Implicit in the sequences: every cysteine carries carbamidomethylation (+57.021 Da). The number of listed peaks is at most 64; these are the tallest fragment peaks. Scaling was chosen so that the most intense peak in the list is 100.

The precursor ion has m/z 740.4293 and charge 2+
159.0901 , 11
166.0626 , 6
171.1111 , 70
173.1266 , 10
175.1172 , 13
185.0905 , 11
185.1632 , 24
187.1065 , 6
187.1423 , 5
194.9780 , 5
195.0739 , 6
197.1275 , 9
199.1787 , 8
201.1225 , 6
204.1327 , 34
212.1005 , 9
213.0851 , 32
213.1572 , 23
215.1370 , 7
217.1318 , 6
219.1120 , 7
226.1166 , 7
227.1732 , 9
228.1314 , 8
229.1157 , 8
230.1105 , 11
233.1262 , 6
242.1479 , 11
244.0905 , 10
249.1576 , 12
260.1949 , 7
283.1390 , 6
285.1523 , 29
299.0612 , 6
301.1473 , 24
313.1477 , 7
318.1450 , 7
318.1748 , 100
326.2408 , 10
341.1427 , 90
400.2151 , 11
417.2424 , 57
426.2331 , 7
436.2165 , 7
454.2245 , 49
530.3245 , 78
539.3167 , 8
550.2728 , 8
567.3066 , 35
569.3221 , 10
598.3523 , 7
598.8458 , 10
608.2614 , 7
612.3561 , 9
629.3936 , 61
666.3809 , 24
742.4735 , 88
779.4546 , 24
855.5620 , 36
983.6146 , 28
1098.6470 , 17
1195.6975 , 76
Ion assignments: 204.1327 -> y2, 318.1748 -> y3, 417.2424 -> y4, 530.3245 -> y5, 629.3936 -> y6, 742.4735 -> y7, 855.5620 -> y8, 983.6146 -> y9, 1098.6470 -> y10, 1195.6975 -> y11, 598.3523 -> y11^2, 171.1111 -> b2, 285.1523 -> b3, 187.1065 -> y2-NH3, 301.1473 -> y3-NH3, 400.2151 -> y4-NH3, 608.2614 -> b6-NH3, 185.0905 -> internal-PD-CO, 185.1632 -> internal-LV-CO, 199.1787 -> internal-IL-CO, 212.1005 -> internal-NP, 213.0851 -> internal-PD, 213.1572 -> internal-LV, 227.1732 -> internal-IL, 228.1314 -> internal-LN, 242.1479 -> internal-QI, 244.0905 -> internal-DQ, 326.2408 -> internal-ILV, 341.1427 -> internal-PDQ, 454.2245 -> internal-PDQI, 567.3066 -> internal-PDQIL, 666.3809 -> internal-PDQILV
Top hit: GLNPDQILVLVNGK, 0.99
Explained intensity: 81%
Backbone bonds with an ion: 11 of 13
Order taken from the database: G1-L2, G13-K14

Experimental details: Digestion was done with trypsin. Measurements were performed with Q Exactive as the instrument.